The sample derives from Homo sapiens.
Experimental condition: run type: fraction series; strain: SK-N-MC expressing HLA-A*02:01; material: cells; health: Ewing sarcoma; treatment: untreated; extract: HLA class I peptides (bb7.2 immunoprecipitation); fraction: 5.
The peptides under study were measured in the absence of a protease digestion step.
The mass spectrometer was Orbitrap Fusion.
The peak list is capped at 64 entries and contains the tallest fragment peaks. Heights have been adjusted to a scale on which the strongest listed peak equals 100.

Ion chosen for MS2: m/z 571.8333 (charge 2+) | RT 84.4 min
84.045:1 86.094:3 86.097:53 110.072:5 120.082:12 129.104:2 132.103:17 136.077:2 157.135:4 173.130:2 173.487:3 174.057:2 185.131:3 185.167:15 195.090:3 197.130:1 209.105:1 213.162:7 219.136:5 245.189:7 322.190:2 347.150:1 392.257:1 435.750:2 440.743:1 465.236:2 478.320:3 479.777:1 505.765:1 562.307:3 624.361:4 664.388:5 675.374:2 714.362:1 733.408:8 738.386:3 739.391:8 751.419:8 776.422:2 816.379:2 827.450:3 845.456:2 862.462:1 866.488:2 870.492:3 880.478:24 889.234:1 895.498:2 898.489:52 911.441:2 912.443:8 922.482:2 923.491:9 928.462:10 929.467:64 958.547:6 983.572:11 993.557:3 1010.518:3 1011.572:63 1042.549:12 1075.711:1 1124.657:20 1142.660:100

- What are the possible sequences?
  ALLAHGTSFLL
Confidence: very high

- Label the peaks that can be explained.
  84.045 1 ?
86.094 3 ?
86.097 53 imm. L/I
110.072 5 imm. H
120.082 12 imm. F
129.104 2 ?
132.103 17 y(1)
136.077 2 ?
157.135 4 a(2)
173.130 2 ?
173.487 3 ?
174.057 2 ?
185.131 3 b(2)
185.167 15 ?
195.090 3 HG internal
197.130 1 ?
209.105 1 AH internal
213.162 7 ?
219.136 5 ?
245.189 7 y(2)
322.190 2 LAH internal
347.150 1 ?
392.257 1 y(3)
435.750 2 ?
440.743 1 b(9)-H2O²⁺
465.236 2 ?
478.320 3 ?
479.777 1 y(9)²⁺
505.765 1 ?
562.307 3 ?
624.361 4 ?
664.388 5 b(7)
675.374 2 ?
714.362 1 ?
733.408 8 b(8)-H2O
738.386 3 ?
739.391 8 ?
751.419 8 b(8)
776.422 2 ?
816.379 2 ?
827.450 3 y(8)-H2O
845.456 2 y(8)
862.462 1 ?
866.488 2 ?
870.492 3 a(9)
880.478 24 b(9)-H2O
889.234 1 ?
895.498 2 ?
898.489 52 b(9)
911.441 2 ?
912.443 8 ?
922.482 2 ?
923.491 9 ?
928.462 10 ?
929.467 64 ?
958.547 6 y(9)
983.572 11 a(10)
993.557 3 b(10)-H2O
1010.518 3 ?
1011.572 63 b(10)
1042.549 12 ?
1075.711 1 ?
1124.657 20 ?
1142.660 100 ?

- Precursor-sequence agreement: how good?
  Compared with the calculated m/z (571.8320), the error amounts to +2.2 ppm.

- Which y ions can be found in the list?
  y1, y2, y3, y8 and y9.

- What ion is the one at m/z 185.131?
  m/z 185.131 is labelled b(2), which refers to the first 2 residues (AL), charge 1+.